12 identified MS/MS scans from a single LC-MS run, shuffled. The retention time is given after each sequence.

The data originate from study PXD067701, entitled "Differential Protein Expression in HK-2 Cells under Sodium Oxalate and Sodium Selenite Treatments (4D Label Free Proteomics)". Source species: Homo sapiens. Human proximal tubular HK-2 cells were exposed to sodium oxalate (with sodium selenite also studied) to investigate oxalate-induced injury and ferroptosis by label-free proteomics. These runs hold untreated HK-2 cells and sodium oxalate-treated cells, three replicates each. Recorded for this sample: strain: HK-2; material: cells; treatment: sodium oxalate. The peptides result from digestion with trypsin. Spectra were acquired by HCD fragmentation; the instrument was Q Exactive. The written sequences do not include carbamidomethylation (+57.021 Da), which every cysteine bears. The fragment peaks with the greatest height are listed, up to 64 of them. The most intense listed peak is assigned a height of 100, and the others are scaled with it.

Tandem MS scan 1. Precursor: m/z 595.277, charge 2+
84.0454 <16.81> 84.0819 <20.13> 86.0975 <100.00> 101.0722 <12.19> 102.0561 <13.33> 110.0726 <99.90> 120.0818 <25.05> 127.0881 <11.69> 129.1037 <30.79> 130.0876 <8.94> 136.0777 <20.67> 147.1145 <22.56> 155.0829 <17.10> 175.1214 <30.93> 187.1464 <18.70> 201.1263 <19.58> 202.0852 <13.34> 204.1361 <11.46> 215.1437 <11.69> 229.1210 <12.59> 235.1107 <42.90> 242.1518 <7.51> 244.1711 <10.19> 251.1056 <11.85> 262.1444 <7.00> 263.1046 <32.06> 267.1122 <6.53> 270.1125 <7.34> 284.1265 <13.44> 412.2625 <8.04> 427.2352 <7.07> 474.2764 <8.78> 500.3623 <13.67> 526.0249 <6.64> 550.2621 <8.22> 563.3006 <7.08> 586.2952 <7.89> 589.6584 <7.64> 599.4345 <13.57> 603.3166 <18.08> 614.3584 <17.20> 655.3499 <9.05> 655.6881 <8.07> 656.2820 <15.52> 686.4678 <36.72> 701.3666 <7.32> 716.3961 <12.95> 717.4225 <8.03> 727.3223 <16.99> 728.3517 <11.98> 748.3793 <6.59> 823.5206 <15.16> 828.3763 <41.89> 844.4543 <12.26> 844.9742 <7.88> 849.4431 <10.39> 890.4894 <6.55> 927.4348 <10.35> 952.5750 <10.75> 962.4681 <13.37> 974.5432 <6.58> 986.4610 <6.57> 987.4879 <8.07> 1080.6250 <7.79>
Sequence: DFVTASSFCR
Confidence: 99%
Alternative assignments: none in contention
Peak assignments: 175.12 = y1, 656.28 = y5, 727.32 = y6, 828.38 = y7, 927.43 = y8, 263.10 = b2, 235.11 = a2, 120.08 = imm F
Recorded at 36.3 min

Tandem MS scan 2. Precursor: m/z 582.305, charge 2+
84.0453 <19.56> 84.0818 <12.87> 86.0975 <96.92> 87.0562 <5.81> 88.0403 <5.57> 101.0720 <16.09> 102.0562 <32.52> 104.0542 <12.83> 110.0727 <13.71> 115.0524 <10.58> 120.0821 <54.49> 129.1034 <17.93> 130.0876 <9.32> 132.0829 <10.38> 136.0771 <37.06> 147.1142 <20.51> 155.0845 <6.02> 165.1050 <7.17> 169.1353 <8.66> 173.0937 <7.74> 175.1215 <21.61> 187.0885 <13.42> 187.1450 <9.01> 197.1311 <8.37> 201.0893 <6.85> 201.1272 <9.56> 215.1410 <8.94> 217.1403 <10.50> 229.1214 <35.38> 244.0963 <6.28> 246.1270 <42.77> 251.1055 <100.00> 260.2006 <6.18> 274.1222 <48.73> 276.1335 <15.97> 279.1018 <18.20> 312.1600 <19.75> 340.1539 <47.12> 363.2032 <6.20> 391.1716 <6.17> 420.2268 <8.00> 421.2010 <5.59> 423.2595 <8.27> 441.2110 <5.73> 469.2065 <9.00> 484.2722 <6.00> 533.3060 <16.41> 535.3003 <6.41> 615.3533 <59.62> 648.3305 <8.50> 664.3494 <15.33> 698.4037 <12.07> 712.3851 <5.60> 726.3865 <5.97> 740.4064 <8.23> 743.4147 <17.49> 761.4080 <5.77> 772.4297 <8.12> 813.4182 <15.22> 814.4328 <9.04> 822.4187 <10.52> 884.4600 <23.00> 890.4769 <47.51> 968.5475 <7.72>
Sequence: SWFQPTIER
Confidence: 98%
Alternative assignments: none in contention
Peak assignments: 175.12 = y1, 615.35 = y5, 743.41 = y6, 890.48 = y7, 274.12 = b2, 726.39 = y6-17, 363.20 = y6-18^2, 246.13 = a2, 84.05 = imm E-18, 86.10 = imm L/I, 101.07 = imm Q, 102.06 = imm E, 120.08 = imm F
Recorded at 49.2 min

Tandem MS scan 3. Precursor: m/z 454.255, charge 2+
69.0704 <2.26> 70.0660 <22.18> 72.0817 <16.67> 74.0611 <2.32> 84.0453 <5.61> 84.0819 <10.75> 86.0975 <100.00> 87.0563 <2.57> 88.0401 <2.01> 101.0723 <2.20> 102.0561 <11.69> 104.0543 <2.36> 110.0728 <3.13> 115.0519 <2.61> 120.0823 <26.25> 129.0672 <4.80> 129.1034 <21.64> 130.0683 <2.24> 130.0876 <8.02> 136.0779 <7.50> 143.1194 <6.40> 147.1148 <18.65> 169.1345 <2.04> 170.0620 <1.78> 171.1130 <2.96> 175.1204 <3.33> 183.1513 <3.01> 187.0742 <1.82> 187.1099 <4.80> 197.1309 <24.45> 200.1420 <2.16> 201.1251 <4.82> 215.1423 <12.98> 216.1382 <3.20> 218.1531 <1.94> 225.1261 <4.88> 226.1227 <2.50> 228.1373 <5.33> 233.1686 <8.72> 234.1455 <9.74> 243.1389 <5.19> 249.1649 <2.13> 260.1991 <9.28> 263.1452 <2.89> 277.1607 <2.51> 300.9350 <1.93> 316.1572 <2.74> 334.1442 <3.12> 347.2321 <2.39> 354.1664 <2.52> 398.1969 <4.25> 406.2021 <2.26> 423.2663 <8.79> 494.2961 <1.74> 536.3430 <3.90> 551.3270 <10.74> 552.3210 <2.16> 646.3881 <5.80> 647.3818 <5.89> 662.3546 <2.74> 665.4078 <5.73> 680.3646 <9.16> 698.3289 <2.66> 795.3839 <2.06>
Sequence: GGLEGFLSK
Confidence: 99%
Alternative assignments: none in contention
Peak assignments: 147.11 = y1, 234.15 = y2, 347.23 = y3, 494.30 = y4, 551.33 = y5, 680.36 = y6, 115.05 = b2, 228.14 = b3, 129.10 = y1-18, 130.09 = y1-17, 216.14 = y2-18, 662.35 = y6-18, 87.06 = a2, 200.14 = a3, 143.12 = int(GL-28), 171.11 = int(GL), 187.07 = int(EG), 201.13 = int(LS), 215.14 = int(LE-28), 225.13 = int(LE-18), 243.14 = int(LE), 334.14 = int(EGF), 84.05 = imm E-18, 84.08 = imm K-17, 86.10 = imm L/I, 102.06 = imm E, 120.08 = imm F
Recorded at 43.4 min

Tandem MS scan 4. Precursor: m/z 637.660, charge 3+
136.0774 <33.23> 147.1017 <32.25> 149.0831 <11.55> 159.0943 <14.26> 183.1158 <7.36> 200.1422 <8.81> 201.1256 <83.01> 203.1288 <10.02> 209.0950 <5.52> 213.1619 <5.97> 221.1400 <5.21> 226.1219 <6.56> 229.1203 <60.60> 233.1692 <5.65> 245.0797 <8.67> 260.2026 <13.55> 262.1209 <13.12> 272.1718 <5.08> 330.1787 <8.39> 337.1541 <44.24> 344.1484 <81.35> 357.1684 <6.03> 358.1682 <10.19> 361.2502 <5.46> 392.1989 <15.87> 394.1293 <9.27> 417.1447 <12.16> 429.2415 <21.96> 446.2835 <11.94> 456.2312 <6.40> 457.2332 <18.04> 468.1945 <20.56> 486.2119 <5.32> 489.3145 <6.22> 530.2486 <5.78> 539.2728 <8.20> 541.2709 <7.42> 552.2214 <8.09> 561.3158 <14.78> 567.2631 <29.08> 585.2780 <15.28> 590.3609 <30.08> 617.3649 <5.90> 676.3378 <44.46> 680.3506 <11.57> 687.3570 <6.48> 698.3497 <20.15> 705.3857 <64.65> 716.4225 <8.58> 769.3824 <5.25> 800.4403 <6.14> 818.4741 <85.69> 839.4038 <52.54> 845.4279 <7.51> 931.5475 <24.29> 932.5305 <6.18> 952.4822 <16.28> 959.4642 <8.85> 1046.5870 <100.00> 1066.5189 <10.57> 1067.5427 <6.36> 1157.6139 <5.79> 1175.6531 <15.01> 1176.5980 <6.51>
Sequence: EPQMVLFNLYDDWLK
Confidence: 99%
Alternative assignments: none in contention
Peak assignments: 260.20 = y2, 446.28 = y3, 561.32 = y4, 676.34 = y5, 839.40 = y6, 952.48 = y7, 1066.52 = y8, 486.21 = b4, 585.28 = b5, 698.35 = b6, 845.43 = b7, 959.46 = b8, 429.24 = y3-17, 209.10 = b2-18, 337.15 = b3-18, 468.19 = b4-18, 567.26 = b5-18, 680.35 = b6-18, 394.13 = int(YDD), 417.14 = int(DDW), 456.23 = int(PQMV), 136.08 = imm Y, 159.09 = imm W
Recorded at 141.9 min

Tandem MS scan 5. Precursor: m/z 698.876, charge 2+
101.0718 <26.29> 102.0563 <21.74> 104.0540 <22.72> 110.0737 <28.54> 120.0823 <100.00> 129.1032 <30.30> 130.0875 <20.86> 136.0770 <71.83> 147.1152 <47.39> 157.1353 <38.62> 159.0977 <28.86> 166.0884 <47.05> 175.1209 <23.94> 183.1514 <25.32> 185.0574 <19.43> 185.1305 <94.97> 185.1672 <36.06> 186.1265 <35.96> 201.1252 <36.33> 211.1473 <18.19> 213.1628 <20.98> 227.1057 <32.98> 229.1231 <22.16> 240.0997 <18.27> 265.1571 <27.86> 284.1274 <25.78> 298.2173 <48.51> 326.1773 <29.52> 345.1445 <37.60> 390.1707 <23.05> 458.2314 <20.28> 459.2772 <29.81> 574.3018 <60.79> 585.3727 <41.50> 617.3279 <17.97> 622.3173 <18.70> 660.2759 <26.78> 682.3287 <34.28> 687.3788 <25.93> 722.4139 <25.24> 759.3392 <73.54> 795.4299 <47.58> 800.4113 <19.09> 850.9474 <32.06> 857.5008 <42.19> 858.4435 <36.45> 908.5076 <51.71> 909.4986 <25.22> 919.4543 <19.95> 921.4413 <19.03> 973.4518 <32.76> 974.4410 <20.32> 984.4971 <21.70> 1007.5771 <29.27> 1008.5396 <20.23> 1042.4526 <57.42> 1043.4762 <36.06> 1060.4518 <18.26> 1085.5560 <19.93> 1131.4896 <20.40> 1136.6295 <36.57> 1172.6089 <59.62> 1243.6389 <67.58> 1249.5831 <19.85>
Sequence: YPEVILASWYR
Confidence: 99%
Alternative assignments: none in contention
Peak assignments: 175.12 = y1, 682.33 = y5, 795.43 = y6, 908.51 = y7, 1007.58 = y8, 1136.63 = y9, 617.33 = y10^2, 390.17 = b3, 102.06 = imm E, 136.08 = imm Y
Recorded at 94.2 min

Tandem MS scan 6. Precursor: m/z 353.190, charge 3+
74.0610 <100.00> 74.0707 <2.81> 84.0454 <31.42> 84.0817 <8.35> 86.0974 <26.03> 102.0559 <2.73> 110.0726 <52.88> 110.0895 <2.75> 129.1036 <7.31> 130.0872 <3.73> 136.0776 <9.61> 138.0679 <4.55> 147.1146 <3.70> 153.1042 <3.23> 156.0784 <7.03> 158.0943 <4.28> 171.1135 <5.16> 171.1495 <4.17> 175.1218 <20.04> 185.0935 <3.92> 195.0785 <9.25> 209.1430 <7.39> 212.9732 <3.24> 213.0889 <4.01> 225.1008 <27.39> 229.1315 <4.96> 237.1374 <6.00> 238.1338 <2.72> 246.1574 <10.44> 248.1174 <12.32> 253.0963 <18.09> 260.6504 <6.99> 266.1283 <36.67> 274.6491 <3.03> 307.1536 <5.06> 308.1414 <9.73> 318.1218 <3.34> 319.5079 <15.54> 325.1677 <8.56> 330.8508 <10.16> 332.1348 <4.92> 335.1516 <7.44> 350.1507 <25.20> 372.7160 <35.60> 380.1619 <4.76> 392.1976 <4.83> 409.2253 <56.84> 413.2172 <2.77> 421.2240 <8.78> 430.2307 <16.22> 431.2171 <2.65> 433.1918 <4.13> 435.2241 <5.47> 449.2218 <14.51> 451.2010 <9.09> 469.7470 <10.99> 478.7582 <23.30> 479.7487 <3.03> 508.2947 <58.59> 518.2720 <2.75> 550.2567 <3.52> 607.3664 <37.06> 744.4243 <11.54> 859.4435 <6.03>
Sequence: TPDHVVYAR
Confidence: 99%
Alternative assignments: none in contention
Peak assignments: 175.12 = y1, 246.16 = y2, 409.23 = y3, 508.29 = y4, 607.37 = y5, 744.42 = y6, 372.72 = y6^2, 859.44 = y7, 430.23 = y7^2, 478.76 = y8^2, 319.51 = y8^3, 451.20 = b4, 325.17 = b6^2, 158.09 = y1-17, 229.13 = y2-17, 392.20 = y3-17, 421.22 = y7-18^2, 469.75 = y8-18^2, 433.19 = b4-18, 74.06 = a1, 171.11 = a2, 185.09 = int(PD-28), 209.14 = int(HV-28), 213.09 = int(PD), 225.10 = int(DH-28), 237.14 = int(HV), 253.10 = int(DH), 350.15 = int(PDH), 449.22 = int(PDHV), 110.07 = imm H, 136.08 = imm Y
Recorded at 16.0 min

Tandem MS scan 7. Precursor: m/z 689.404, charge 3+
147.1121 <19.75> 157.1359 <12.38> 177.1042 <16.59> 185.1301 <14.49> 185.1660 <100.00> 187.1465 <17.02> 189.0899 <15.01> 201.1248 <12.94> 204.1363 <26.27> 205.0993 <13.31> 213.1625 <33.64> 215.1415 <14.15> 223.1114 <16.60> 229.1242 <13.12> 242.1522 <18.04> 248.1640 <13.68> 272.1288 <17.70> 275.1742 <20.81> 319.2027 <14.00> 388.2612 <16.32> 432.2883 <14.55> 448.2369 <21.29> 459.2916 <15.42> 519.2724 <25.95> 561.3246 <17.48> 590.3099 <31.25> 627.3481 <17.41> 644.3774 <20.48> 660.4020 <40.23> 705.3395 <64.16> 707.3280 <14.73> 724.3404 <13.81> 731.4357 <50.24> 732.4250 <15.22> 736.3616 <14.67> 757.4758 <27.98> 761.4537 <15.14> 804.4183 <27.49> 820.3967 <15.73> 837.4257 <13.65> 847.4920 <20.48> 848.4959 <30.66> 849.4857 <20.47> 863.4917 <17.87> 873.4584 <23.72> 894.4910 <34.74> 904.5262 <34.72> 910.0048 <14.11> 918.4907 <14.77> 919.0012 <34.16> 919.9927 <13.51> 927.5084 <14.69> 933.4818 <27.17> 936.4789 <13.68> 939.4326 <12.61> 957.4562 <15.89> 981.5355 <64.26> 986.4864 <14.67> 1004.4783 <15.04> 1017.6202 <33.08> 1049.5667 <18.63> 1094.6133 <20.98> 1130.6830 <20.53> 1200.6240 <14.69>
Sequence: LVQTEDHLLLFLQQLAGK
Confidence: 99%
Alternative assignments: none in contention
Peak assignments: 147.11 = y1, 204.14 = y2, 275.17 = y3, 388.26 = y4, 644.38 = y6, 757.48 = y7, 904.53 = y8, 1017.62 = y9, 1130.68 = y10, 863.49 = y15^2, 927.51 = y16^2, 213.16 = b2, 936.48 = b8, 1049.57 = b9, 627.35 = y6-17, 918.49 = y16-18^2, 919.00 = y16-17^2, 185.17 = a2, 242.15 = int(LAG)
Recorded at 139.2 min

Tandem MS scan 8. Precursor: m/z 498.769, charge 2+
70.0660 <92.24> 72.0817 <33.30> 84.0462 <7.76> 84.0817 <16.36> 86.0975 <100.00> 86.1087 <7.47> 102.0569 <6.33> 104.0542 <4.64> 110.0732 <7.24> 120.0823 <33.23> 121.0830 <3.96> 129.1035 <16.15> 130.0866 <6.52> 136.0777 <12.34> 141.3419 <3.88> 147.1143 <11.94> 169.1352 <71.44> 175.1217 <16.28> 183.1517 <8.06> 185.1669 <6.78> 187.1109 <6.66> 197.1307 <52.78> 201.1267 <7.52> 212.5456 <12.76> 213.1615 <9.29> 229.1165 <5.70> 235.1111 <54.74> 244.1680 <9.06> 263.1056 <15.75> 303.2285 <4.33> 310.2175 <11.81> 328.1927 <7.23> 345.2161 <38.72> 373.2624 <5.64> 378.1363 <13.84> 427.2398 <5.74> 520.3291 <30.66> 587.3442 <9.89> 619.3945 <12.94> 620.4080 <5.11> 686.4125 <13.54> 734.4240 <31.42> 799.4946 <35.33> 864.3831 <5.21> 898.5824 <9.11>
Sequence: DFDVFVVR
Confidence: 98%
Alternative assignments: none in contention
Peak assignments: 175.12 = y1, 373.26 = y3, 520.33 = y4, 619.39 = y5, 734.42 = y6, 263.11 = b2, 378.14 = b3, 235.11 = a2, 72.08 = imm V, 120.08 = imm F
Recorded at 82.5 min

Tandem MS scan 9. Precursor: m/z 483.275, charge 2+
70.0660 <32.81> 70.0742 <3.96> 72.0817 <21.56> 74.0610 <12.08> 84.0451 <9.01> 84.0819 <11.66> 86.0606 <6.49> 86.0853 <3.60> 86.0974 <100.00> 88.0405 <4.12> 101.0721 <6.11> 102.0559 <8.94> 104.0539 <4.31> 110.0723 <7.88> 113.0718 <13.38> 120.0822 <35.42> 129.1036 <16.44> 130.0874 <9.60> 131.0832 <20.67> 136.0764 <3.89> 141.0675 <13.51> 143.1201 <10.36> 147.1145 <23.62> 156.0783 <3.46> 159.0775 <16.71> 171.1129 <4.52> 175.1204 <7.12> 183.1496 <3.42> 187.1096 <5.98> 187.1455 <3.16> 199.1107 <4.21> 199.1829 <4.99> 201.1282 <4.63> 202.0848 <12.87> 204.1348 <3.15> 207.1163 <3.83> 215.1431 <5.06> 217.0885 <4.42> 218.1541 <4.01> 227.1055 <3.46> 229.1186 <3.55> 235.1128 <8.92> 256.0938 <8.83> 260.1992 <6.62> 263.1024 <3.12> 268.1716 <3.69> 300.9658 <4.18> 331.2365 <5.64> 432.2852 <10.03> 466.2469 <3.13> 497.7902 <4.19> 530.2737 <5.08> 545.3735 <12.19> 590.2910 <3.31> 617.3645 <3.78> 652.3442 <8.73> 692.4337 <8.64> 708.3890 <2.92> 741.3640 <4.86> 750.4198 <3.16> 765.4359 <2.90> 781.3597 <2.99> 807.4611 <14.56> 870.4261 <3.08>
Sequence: GTDFLTAIK
Confidence: 99%
Alternative assignments: none in contention
Peak assignments: 147.11 = y1, 260.20 = y2, 331.24 = y3, 432.29 = y4, 545.37 = y5, 692.43 = y6, 807.46 = y7, 159.08 = b2, 129.10 = y1-18, 130.09 = y1-17, 141.07 = b2-18, 256.09 = b3-18, 131.08 = a2, 263.10 = int(DF), 74.06 = imm T, 84.08 = imm K-17, 86.10 = imm L/I, 88.04 = imm D, 120.08 = imm F
Recorded at 51.5 min

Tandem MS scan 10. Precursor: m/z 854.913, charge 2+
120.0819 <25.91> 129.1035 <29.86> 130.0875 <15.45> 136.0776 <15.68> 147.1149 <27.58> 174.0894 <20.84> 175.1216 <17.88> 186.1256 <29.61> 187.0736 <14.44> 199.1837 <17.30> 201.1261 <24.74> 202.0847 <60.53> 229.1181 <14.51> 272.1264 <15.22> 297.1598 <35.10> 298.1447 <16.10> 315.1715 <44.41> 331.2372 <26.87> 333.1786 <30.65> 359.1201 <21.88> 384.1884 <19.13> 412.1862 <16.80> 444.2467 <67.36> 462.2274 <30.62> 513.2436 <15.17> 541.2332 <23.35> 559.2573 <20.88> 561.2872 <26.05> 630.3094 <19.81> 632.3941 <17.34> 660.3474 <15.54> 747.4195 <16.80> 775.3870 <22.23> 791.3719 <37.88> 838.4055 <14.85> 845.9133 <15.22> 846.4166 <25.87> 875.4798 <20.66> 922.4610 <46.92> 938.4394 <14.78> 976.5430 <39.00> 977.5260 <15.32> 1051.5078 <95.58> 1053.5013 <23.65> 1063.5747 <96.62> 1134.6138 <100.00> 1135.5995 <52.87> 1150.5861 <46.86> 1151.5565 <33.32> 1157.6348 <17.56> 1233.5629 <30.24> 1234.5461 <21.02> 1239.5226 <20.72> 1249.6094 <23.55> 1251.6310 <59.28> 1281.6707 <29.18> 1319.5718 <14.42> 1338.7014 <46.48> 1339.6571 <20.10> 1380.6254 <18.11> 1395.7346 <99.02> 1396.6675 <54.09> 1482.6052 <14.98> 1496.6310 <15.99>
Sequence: VGDGETVEFDVVEGEK
Confidence: 99%
Alternative assignments: none in contention
Peak assignments: 147.11 = y1, 333.18 = y3, 462.23 = y4, 561.29 = y5, 660.35 = y6, 775.39 = y7, 922.46 = y8, 1051.51 = y9, 1150.59 = y10, 1251.63 = y11, 1380.63 = y12, 272.13 = b3, 130.09 = y1-17, 315.17 = y3-18, 541.23 = b6-18, 129.10 = a2, 845.91 = prec-18^2, 359.12 = int(GDGE), 120.08 = imm F, 846.42 = prec-18^2 13C
Recorded at 47.0 min

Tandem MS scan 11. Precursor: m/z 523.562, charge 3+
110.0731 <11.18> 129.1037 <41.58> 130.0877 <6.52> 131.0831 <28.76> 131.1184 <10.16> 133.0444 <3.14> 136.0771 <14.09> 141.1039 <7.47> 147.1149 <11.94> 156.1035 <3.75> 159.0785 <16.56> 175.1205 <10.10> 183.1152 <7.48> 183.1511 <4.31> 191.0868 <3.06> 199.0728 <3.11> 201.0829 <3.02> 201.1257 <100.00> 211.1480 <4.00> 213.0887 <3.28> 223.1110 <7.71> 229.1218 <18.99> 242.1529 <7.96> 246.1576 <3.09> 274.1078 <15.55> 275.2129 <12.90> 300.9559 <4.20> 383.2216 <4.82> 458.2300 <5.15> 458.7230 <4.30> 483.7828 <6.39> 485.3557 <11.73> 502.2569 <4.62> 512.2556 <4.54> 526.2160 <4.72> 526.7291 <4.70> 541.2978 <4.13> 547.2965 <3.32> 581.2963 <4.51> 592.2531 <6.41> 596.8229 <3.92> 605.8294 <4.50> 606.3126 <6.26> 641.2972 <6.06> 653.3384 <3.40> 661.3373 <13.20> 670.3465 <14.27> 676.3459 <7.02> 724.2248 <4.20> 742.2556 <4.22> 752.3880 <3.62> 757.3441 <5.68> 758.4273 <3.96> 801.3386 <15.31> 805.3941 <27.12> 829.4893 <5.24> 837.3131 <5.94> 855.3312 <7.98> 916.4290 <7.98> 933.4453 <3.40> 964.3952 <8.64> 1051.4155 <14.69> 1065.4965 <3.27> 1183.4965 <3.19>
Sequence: SADLMSYCEEHAR
Confidence: 99%
Alternative assignments: none in contention
Peak assignments: 175.12 = y1, 246.16 = y2, 383.22 = y3, 512.26 = y4, 641.30 = y5, 801.34 = y6, 964.40 = y7, 1051.42 = y8, 526.22 = y8^2, 159.08 = b2, 274.11 = b3, 131.08 = a2, 110.07 = imm H, 133.04 = imm C(cam), 136.08 = imm Y
Recorded at 20.0 min

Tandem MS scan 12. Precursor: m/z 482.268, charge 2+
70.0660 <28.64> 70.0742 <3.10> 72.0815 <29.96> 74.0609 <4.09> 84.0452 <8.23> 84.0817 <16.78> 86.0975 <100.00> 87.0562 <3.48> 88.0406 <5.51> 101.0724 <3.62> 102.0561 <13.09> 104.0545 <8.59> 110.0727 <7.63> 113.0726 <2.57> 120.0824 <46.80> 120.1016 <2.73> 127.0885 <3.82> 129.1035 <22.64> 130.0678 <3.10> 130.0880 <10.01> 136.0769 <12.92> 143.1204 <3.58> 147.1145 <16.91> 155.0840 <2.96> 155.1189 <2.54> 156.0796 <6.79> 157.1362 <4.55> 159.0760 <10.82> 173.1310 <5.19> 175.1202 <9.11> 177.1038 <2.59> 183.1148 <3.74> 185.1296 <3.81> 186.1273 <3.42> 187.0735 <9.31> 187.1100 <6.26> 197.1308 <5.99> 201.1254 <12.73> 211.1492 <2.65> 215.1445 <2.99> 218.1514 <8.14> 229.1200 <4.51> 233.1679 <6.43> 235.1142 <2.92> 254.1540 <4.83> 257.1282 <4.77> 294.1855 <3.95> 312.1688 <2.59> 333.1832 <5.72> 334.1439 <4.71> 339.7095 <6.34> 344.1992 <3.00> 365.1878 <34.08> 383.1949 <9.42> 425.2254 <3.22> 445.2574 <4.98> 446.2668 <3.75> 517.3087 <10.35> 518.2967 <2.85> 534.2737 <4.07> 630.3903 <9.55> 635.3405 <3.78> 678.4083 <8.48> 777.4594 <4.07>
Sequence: DAFLAIDAK
Confidence: 99%
Alternative assignments: none in contention
Peak assignments: 147.11 = y1, 218.15 = y2, 333.18 = y3, 446.27 = y4, 517.31 = y5, 630.39 = y6, 777.46 = y7, 187.07 = b2, 334.14 = b3, 129.10 = y1-18, 130.09 = y1-17, 201.13 = y2-17, 88.04 = a1, 159.08 = a2, 157.14 = int(LA-28), 185.13 = int(LA), 229.12 = int(ID), 84.08 = imm K-17, 86.10 = imm L/I, 120.08 = imm F
Recorded at 48.6 min